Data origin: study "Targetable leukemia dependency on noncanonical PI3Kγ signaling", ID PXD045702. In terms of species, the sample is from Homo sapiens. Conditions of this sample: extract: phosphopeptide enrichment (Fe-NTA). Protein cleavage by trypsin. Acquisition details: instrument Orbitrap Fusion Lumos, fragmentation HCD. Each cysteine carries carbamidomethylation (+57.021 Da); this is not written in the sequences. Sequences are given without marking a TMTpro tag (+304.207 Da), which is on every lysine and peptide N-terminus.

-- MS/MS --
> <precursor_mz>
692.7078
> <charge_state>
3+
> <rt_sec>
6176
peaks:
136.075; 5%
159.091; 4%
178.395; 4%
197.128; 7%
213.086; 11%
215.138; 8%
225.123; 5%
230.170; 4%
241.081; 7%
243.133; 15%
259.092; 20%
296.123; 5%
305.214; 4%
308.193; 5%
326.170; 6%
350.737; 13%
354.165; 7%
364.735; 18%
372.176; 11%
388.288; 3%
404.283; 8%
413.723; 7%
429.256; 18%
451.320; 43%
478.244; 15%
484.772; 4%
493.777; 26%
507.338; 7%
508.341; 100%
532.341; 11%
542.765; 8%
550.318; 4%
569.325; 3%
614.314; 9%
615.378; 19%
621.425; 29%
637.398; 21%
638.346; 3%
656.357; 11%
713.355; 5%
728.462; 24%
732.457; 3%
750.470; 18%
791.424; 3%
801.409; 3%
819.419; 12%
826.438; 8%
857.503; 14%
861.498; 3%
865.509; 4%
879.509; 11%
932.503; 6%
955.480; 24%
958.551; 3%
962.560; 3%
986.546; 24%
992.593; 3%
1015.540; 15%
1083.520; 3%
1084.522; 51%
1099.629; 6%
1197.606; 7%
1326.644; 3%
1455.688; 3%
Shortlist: {"VQT[+79.9663]LEELEELGK": 0.99}
Modifications: phosphorylation on T3; Elemental formula: C76[13C]14H153N16[15N]4O32P; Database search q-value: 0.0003; Precursor neutral mass: 2075.102 Da
Fragment matches: y2 508.34 | b6 1084.52 | y1 451.32 | y3 621.43 | b4-H3PO4 728.46 | b5 955.48 | b6-H3PO4 986.55 | int(EE) 259.09 | b3-H3PO4 615.38 | y4 750.47 | int(LE) 243.13 | b5-H3PO4 857.50 | y5 879.51 | int(LEE) 372.18 | b2 532.34 | b1 404.28 | int(LE-CO) 215.14 | b4 826.44 | int(EE-H2O) 241.08 | int(LEE-H2O) 354.17 | b7 1197.61 | b7-H3PO4 1099.63 | int(LE-H2O) 225.12 | b3 713.36 | tag ion 305.21 | y5-H2O 861.50 | b8 1326.64 | y4-H2O 732.46 | y6 992.59 | b9 1455.69